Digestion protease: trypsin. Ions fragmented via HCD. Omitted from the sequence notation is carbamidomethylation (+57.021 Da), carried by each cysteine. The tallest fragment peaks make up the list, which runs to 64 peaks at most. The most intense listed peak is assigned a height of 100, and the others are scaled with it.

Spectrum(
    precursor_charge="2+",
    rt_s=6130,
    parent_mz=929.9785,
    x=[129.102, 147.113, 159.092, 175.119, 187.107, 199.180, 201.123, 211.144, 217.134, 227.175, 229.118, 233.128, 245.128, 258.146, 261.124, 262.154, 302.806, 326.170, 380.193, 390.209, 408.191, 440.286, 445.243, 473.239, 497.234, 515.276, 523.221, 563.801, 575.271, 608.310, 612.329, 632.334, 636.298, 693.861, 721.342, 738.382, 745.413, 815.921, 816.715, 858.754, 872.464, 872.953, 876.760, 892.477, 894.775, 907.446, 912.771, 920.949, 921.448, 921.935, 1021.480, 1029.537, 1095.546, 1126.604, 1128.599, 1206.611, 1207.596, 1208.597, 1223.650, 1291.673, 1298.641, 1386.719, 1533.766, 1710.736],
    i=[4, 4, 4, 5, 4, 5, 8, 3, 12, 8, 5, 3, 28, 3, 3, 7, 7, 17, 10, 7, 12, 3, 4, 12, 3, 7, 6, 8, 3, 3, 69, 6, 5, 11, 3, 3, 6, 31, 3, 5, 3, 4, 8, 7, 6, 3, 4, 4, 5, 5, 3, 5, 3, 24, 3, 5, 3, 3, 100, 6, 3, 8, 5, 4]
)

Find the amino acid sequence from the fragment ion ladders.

Converting the precursor at m/z 929.9785 (2+) to neutral mass gives 1857.942 Da.

Stepping through the y ions from the C-terminus, beginning from water plus a proton (19.018):
y1 175.119: +156.101 = R
y2 262.154: +87.035 = S
y? 390.209: +128.055 = possibly Q, or A + G
y? 632.334: +242.125 = possibly E + L/I, or K + N
y? 745.413: +113.079 = L/I
y? 892.477: +147.064 = F
y? 1029.537: +137.060 = H
y? 1126.604: +97.067 = P
y? 1223.650: +97.046 = P
y? 1386.719: +163.069 = Y
Final y -> MH+: 472.23 = a gap, not read here

The b ions, taken from the N-terminus, build up from a proton (1.007):
b2 229.118: +228.111 = possibly D + L/I, or E + V, or M + P
b3 326.170: +97.052 = P
b4 473.239: +147.069 = F
b5 636.298: +163.059 = Y

What the steps support is <228.111>PFYPPHFL<242.125><128.055>SR; they leave the rest open. Each L may be isoleucine.

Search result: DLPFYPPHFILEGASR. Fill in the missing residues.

228.111 = DL (calculated 228.111)
242.125 = LE (calculated 242.127)
128.055 = GA (calculated 128.059)
The whole peptide comes to 1857.941 Da, against 1857.942 measured.

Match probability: 0.99
Labelled peaks: y1 +R 175.119; y2 +S 262.154; y4 +GA 390.209; y6 +LE 632.334; y7 +I 745.413; y8 +F 892.477; y9 +H 1029.537; y9++ 515.276; y10 +P 1126.604; y10++ 563.801; y11 +P 1223.650; y11++ 612.329; y12 +Y 1386.719; y12++ 693.861; y13 +F 1533.766; y14++ +P 815.921; y15++ +L 872.464; b2 +DL 229.118; b3 +P 326.170; b4 +F 473.239; b5 +Y 636.298; y2-NH3 245.128; y11-NH3 1206.611; a2 201.123; a4 445.243; a5 608.310; internal-IL-CO 199.180; internal-LP 211.144; internal-IL 227.175; internal-YP-CO 233.128; internal-YP 261.124; internal-PFY 408.191